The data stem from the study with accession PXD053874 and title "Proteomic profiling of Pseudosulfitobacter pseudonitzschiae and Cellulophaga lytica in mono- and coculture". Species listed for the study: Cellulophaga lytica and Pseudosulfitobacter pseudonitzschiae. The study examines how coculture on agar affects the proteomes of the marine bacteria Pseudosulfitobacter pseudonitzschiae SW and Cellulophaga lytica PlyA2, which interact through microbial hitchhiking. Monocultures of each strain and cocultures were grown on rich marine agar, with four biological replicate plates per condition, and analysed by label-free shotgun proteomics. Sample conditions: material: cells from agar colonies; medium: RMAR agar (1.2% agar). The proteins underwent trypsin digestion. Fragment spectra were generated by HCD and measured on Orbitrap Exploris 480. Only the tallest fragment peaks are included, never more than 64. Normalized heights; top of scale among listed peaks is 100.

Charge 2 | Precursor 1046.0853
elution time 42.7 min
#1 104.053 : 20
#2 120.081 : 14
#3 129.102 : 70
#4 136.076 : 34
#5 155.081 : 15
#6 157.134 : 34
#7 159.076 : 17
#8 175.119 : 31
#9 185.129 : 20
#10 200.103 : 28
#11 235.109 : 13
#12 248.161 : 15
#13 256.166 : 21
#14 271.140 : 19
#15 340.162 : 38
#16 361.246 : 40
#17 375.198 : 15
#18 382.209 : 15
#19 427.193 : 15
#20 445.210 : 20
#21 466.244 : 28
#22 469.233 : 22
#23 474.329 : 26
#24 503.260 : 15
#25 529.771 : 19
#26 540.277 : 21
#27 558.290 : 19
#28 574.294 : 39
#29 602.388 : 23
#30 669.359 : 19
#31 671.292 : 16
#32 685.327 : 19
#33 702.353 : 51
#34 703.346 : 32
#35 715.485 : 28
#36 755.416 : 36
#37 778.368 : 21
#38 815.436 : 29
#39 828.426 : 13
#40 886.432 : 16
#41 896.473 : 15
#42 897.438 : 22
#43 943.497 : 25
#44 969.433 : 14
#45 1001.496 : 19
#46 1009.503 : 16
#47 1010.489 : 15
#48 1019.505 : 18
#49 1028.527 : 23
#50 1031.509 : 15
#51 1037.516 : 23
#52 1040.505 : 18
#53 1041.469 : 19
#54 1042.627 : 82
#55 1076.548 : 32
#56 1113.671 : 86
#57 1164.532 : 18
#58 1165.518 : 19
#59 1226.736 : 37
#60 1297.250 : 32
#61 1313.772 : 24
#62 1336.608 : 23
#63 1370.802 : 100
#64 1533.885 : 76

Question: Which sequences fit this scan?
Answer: GAAASSLYGSLAGNGVIQIITK
Confidence: 90%

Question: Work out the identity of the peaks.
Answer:
129.102  y1-H2O+
136.076  imm Y
157.134  internal LA-CO
159.076  internal AS
185.129  internal LA
200.103  b3+
248.161  y2+
271.140  b4+
340.162  b5-H2O+
361.246  y3+
427.193  b6-H2O+
445.210  b6+
474.329  y4+
540.277  b7-H2O+
558.290  b7+
602.388  y5+
703.346  b8-H2O+
715.485  y6+
778.368  b9+
1031.509  b12-H2O+
1042.627  y10+
1113.671  y11+
1226.736  y12+
1313.772  y13+
1370.802  y14+
1533.885  y15+

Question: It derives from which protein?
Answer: TonB-dependent receptor plug (Celly_2141, F0REY7, Cellulophaga lytica), residues 208 to 229.

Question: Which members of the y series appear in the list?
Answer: y2, y3, y4, y5, y6, y10, y11, y12, y13, y14 and y15.

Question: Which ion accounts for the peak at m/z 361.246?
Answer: The peak at m/z 361.246 comes from y3+, that is, the last 3 residues (ITK), charge 1+.

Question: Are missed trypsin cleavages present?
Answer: Zero.